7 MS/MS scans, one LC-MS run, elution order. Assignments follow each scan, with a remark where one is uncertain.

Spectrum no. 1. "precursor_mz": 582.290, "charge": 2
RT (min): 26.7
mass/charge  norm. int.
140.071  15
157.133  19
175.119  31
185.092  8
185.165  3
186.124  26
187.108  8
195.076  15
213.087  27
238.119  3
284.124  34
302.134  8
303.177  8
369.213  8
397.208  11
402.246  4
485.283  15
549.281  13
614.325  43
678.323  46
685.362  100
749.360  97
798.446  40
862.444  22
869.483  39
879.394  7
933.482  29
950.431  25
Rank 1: ETALAEM[+15.9949]VQR (99%)
PTMs: oxidation on M7; Backbone bonds with an ion: 8 of 9; Precursor neutral mass: 1162.565 Da
Peak annotations: 685.362 is y6-64 | 749.360 is y6 | 678.323 is y5 | 614.325 is y5-64 | 798.446 is y7-64 | 869.483 is y8-64 | 284.124 is b3-18 | 175.119 is y1 | 933.482 is y8 | 213.087 is b2-18 | 862.444 is y7 | 485.283 is y4-64 | 549.281 is y4 | 397.208 is b4-18 | 303.177 is y2 | 302.134 is b3 | 402.246 is y3

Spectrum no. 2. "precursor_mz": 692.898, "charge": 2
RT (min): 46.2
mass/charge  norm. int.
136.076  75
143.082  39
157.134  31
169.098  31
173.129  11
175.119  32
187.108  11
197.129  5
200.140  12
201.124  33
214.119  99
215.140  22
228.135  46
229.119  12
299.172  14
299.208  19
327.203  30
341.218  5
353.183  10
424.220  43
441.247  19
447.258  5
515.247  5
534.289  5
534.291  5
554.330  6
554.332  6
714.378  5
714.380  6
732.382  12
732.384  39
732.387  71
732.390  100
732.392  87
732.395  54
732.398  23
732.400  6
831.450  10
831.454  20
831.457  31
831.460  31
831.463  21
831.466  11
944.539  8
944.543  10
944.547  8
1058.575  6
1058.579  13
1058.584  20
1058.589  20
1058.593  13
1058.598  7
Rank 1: AAAINLVPTSTGAAK (99%)
PTMs: none; Backbone bonds with an ion: 8 of 14; Precursor neutral mass: 1383.781 Da
Peak annotations: 732.390 is y8 | 214.119 is b3 | 424.220 is b5-17 | 143.082 is b2 | 201.124 is y2-17 | 831.457 is y9 | 327.203 is b4 | 1058.584 is y11 | 299.208 is a4 | 441.247 is b5 | 299.172 is int. AIN | 200.140 is y2-18 | 944.543 is y10 | 554.330 is b6 | 515.247 is int. PTSTGA | 341.218 is int. INL | 714.378 is y8-18 | 534.289 is y6 | 447.258 is y5

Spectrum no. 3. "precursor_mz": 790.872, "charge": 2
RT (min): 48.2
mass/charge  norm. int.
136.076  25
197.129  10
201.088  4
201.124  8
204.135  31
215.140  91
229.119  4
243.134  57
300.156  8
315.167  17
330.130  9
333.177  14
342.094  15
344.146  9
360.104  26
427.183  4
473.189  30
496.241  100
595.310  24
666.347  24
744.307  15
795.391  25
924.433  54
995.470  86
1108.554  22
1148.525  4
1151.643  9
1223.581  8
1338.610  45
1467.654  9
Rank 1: IEDDLAEEAVYEGK (99%)
PTMs: none; Backbone bonds with an ion: 12 of 13; Precursor neutral mass: 1579.729 Da
Peak annotations: 496.241 is y4 | 215.140 is a2 | 995.470 is y9 | 243.134 is b2 | 924.433 is y8 | 1338.610 is y12 | 204.135 is y2 | 473.189 is b4 | 360.104 is int. EDD | 136.076 is immonium Y | 795.391 is y7 | 666.347 is y6 | 595.310 is y5 | 1108.554 is y10 | 315.167 is y3-18 | 342.094 is int. EDD-18 | 333.177 is y3 | 330.130 is int. AEE | 344.146 is int. DDL | 1467.654 is y13 | 1223.581 is y11 | 201.124 is int. DL-28 | 300.156 is int. DLA | 201.088 is int. AE | 229.119 is int. DL

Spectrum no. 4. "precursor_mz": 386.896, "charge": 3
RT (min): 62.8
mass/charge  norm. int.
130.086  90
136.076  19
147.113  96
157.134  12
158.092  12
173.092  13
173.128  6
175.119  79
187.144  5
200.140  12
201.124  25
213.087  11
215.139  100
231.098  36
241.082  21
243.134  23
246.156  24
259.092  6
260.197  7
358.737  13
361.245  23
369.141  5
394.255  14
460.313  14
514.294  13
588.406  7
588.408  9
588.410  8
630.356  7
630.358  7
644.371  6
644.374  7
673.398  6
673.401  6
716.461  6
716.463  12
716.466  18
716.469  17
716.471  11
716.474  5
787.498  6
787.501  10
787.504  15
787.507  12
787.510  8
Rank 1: LEEAGAKVTLK (99%)
PTMs: none; Backbone bonds with an ion: 8 of 10; Precursor neutral mass: 1157.666 Da
Peak annotations: 215.139 is a2 | 147.113 is y1 | 130.086 is y1-17 | 231.098 is int. EE-28 | 201.124 is int. VT | 243.134 is b2 | 361.245 is y3 | 241.082 is int. EE-18 | 716.466 is y7 | 787.504 is y8 | 460.313 is y4 | 394.255 is y8(2+) | 358.737 is y7(2+) | 514.294 is y10-18(2+) | 200.140 is int. AK | 588.408 is y5 | 260.197 is y2 | 259.092 is int. EE | 173.128 is int. VT-28

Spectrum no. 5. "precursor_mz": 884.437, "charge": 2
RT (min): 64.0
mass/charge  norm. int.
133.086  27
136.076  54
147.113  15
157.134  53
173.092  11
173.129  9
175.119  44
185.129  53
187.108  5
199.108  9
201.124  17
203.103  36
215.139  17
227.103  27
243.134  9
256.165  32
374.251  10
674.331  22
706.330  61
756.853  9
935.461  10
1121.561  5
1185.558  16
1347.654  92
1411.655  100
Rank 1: AIATPESYADM[+15.9949]IDRAK (45%); else AIATPESYADM[+15.9949]LDRAK (45%)
Precursor neutral mass: 1766.859 Da
Peak annotations (top candidate): 1411.655 is y12 | 1347.654 is y12-64 | 706.330 is y12(2+) | 136.076 is immonium Y | 185.129 is b2 | 157.134 is a2 | 256.165 is b3 | 227.103 is int. PE | 674.331 is y12-64(2+) | 201.124 is y2-17 | 1185.558 is y10 | 147.113 is y1 | 173.092 is int. AT | 935.461 is y8 | 374.251 is y3 | 199.108 is int. TP | 756.853 is y13(2+) | 1121.561 is y10-64

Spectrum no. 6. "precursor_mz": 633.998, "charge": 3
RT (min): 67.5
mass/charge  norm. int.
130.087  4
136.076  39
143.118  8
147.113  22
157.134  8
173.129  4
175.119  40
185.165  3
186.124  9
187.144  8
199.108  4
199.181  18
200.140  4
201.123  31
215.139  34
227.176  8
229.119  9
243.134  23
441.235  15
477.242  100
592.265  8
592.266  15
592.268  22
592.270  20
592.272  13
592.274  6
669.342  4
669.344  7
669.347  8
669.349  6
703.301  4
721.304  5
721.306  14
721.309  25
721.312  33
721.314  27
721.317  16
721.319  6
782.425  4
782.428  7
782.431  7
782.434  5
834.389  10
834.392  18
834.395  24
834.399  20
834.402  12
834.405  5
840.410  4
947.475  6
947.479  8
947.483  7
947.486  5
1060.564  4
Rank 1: GNPTLEVEILLEDGSSAR (90%)
PTMs: none; Backbone bonds with an ion: 7 of 17; Precursor neutral mass: 1898.972 Da
Peak annotations: 477.242 is y5 | 175.119 is y1 | 721.312 is y7 | 834.395 is y8 | 592.268 is y6 | 441.235 is int. PTLE | 947.479 is y9 | 669.347 is int. PTLEVE | 703.301 is y7-18 | 840.410 is b8 | 1060.564 is y10

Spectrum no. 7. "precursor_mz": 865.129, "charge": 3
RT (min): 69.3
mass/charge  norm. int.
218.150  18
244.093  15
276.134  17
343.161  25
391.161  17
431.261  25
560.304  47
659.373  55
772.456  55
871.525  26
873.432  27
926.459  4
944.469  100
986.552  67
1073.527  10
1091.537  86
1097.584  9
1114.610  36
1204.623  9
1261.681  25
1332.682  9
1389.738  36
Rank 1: AGLTKTDADAFLGAFQDVLVENVAK (90%)
PTMs: none; Backbone bonds with an ion: 13 of 24; Precursor neutral mass: 2592.365 Da
Peak annotations: 944.469 is b10 | 1091.537 is b11 | 986.552 is y9 | 659.373 is y6 | 772.456 is y7 | 560.304 is y5 | 1114.610 is y10 | 1389.738 is y13 | 873.432 is b9 | 871.525 is y8 | 431.261 is y4 | 343.161 is int. QDV | 1261.681 is y11 | 218.150 is y2 | 391.161 is int. FQD | 276.134 is int. FQ | 244.093 is int. QD | 1073.527 is b11-18 | 1332.682 is b14 | 1097.584 is y10-17 | 1204.623 is b12 | 926.459 is b10-18

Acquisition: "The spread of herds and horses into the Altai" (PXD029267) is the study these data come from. Ancient human dental calculus from Bronze and Iron Age burials was analysed by shotgun proteomics to detect dietary (dairy) proteins and their animal sources over time. Samples span the Early Bronze Age to the Late Iron Age, and some individuals were extracted twice with different protocols. The sample: organism: Homo sapiens; material: dental calculus (ancient). The protease here was trypsin. Data acquired on Q Exactive HF.